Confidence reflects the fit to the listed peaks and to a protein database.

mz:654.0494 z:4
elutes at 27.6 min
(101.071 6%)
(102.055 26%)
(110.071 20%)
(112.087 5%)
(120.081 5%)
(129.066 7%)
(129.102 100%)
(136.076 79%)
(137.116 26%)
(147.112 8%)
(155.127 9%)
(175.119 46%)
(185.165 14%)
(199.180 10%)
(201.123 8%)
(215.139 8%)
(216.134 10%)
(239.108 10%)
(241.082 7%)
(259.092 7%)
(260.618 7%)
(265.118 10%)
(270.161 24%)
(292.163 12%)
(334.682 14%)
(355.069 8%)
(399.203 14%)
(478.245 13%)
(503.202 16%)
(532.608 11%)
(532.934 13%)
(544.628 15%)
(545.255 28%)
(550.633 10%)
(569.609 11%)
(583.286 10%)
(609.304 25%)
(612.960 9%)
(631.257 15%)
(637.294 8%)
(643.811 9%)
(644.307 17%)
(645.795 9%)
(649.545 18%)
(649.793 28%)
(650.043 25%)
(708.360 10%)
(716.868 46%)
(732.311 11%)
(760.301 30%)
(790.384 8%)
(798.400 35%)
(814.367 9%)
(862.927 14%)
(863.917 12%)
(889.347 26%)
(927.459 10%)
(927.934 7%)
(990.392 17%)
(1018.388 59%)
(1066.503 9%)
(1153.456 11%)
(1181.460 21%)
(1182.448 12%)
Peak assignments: 136.076 imm(Y); 1018.388 b8; 175.119 y1; 716.868 y11^2; 798.400 y12^2; 760.301 b6; 545.255 y8^2; 649.793 precursor-17^4; 102.055 imm(E); 889.347 b7; 650.043 precursor-17^4 13C; 609.304 y9^2; 270.161 y4^2; 1181.460 b9; 110.071 imm(H); 649.545 precursor-18^4; 644.307 y10-17^2; 990.392 a8; 503.202 b4; 631.257 b5; 334.682 y5^2; 862.927 y13^2; 399.203 y6^2; 478.245 y11^3; 292.163 YK internal; 1153.456 a9; 732.311 a6; 532.608 y12^3; 708.360 y11-17^2; 216.134 KS internal; 643.811 y10-18^2; 259.092 EE internal; 241.082 EE-18 internal; 101.071 imm(Q); 112.087 imm(R-17)
Best match: AC[+57.0215]RDQEEEYKSKYEEEAHRR, almost certain
Mods: carbamidomethylation on C2
Elemental formula: C107H165N35O40S
Monoisotopic mass: 2612.1674 Da
Precursor mass error: +0.4 ppm
Bond coverage: 12 of 19
Species: Homo sapiens
Precursor neutral mass: 2612.168 Da
Order taken from the database: A1-D4, K10-S11, Y13-E14, A17-R19

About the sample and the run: Material from Homo sapiens was analysed. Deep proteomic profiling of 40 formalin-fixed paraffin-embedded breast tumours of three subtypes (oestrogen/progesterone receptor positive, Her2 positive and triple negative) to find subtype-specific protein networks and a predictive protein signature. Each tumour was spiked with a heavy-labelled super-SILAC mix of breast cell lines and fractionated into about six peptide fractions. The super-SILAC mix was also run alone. Sample conditions: material: breast tumour tissue (FFPE) spiked with super-SILAC mix. enzyme=trypsin. Precursor fragmentation: HCD.